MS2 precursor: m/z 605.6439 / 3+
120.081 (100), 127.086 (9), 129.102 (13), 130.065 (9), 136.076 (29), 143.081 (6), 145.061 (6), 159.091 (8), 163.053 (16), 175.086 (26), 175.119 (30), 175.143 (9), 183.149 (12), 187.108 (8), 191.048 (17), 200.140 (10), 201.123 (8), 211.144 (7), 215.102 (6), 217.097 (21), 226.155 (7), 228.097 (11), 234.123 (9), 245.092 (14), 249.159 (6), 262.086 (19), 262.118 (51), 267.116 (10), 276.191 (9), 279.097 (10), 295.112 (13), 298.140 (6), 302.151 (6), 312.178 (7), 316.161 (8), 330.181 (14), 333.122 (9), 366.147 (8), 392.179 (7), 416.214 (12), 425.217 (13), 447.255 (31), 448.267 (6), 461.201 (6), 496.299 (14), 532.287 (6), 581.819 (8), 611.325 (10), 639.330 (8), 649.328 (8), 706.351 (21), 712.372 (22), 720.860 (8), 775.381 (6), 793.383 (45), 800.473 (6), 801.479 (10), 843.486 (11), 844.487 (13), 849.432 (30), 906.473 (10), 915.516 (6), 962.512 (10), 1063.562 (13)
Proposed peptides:
1. FNIYDVTLHTDAIHR: 99%
Mods: none; Bond coverage: 12 of 14; Observed mass: 1813.910 Da
Annotation:
m/z 175.119: y1
m/z 312.178: y2
m/z 496.299: y4
m/z 611.325: y5
m/z 712.372: y6
m/z 849.432: y7
m/z 425.217: y7 2+
m/z 962.512: y8
m/z 1063.562: y9
m/z 532.287: y9 2+
m/z 581.819: y10 2+
m/z 639.330: y11 2+
m/z 720.860: y12 2+
m/z 262.118: b2
m/z 416.214: y7-H2O 2+
m/z 245.092: b2-NH3
m/z 234.123: a2
m/z 187.108: int. DV-CO
m/z 201.123: int. VT
m/z 215.102: int. DV
m/z 279.097: int. YD
m/z 392.179: int. IYD
m/z 120.081: Imm-F
m/z 136.076: Imm-Y

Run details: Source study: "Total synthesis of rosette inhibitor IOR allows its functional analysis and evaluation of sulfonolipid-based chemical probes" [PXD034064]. Enzyme used for proteolysis: trypsin.